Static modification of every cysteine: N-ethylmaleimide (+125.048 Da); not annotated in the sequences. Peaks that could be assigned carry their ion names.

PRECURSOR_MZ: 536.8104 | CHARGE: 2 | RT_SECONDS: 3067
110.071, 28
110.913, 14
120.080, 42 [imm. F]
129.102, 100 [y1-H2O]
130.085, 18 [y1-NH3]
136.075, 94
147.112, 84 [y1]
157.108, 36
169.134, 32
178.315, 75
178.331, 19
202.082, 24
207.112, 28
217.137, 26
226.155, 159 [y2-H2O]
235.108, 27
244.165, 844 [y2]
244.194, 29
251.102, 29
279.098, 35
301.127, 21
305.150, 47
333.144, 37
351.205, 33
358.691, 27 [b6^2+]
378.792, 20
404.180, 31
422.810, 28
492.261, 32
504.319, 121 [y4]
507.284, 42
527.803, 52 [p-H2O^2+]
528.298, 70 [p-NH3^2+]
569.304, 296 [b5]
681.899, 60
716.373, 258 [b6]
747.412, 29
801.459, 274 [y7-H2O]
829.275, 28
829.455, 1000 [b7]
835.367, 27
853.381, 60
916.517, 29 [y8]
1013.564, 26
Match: RPSIDFLPK
Match probability: 99%
Modifications: none
Mass error: -1.3 ppm
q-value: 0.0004
Order taken from the database: P2-D5

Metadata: The study's record names Yarrowia lipolytica and Rhodotorula toruloides. Experimental condition: strain: IFO0880; material: cells; method: label-free data-dependent acquisition, Orbitrap Fusion Lumos. Digestion: trypsin. Peptide fragmentation: HCD.